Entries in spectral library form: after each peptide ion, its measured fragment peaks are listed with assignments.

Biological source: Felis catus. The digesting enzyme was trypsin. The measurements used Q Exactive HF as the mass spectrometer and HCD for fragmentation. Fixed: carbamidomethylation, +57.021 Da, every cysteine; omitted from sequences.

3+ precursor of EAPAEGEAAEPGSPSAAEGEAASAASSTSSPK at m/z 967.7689
138.055 : 17; 143.081 : 15 int(AA); 147.113 : 30 y1+; 155.082 : 13 int(PG); 157.097 : 11 y3-H2O++; 167.081 : 14 int(SP-H2O)
169.097 : 38 int(AP); 185.092 : 14 int(SP); 187.071 : 28 int(EG); 201.087 : 16 b2+; 226.155 : 11 y2-H2O+; 230.114 : 10 int(SAA)
238.119 : 34 int(PSA-H2O); 242.112 : 25 int(PGS); 244.166 : 81 y2+; 256.129 : 14 int(PSA); 258.108 : 48 int(AEG); 272.125 : 12 int(EAA)
280.129 : 14 b3-H2O+; 298.105 : 17 int(EGE-H2O); 298.140 : 100 b3+; 316.111 : 12 int(EGE); 327.167 : 15 int(PSAA); 331.198 : 46 y3+
355.162 : 36 int(PAEG); 369.136 : 11; 369.181 : 11 b4+; 387.152 : 13 int(AEGE); 408.188 : 13; 418.230 : 10 y4+
426.203 : 11; 438.199 : 10; 440.184 : 14; 456.208 : 44 int(PSAAE); 480.211 : 15 b5-H2O+; 484.203 : 59 int(PAEGE)
497.235 : 11 int(PGSPSA); 513.232 : 10 int(PSAAEG); 519.286 : 14 y5+; 537.231 : 14 b6-H2O+; 550.259 : 15; 555.239 : 46 b6+
568.273 : 16; 598.271 : 11; 606.310 : 28 y6+; 626.277 : 43; 666.274 : 15 b7-H2O+; 684.279 : 13 b7+
693.338 : 33 y7+; 697.316 : 29; 737.309 : 12 b8-H2O+; 755.320 : 84 b8+; 764.380 : 49 y8+; 826.352 : 41 b9+
835.415 : 49 y9+; 922.454 : 66 y10+; 923.438 : 11; 954.421 : 12; 955.395 : 42 b10+; 993.485 : 48 y11+
997.442 : 10; 1064.512 : 37 y12+; 1250.581 : 43 y14+; 1379.619 : 15 y15+
How sure: 0.99